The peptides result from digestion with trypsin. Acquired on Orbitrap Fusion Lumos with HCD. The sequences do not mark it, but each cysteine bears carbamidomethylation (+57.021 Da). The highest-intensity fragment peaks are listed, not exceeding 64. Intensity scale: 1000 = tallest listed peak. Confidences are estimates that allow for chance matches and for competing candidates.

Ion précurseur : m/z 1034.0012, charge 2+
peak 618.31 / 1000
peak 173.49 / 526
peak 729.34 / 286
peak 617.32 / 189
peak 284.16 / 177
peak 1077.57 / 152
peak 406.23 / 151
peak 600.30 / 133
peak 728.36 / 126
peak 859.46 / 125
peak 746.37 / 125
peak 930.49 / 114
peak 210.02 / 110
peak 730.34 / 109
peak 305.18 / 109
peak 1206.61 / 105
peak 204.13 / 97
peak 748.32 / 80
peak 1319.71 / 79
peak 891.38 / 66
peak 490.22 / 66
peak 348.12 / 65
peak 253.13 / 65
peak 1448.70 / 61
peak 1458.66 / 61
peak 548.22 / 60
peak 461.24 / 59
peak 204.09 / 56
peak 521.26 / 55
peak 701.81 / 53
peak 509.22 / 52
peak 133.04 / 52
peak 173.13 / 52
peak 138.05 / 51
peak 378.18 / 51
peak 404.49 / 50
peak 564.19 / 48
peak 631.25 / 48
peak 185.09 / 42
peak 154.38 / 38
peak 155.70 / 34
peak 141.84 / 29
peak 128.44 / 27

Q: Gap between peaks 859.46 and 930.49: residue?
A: Taking the difference yields 71.03, in agreement with alanine (A), residue mass 71.04.

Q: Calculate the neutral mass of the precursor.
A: The expression (m/z − 1.00728) × 2 evaluates to 2065.988 Da.

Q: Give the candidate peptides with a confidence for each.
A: VTTMDAELEFAIQPN[Deamidated]TTGK, probability 99%

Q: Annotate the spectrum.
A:
204.13,y2
305.18,y3
406.23,y4
521.26,y5
618.31,y6
746.37,y7
859.46,y8
930.49,y9
1077.57,y10
1206.61,y11
1448.70,y13
748.32,b7
600.30,y6-H2O
728.36,y7-H2O
729.34,y7-NH3
284.16,b3-H2O
173.13,a2
461.24,int LEFA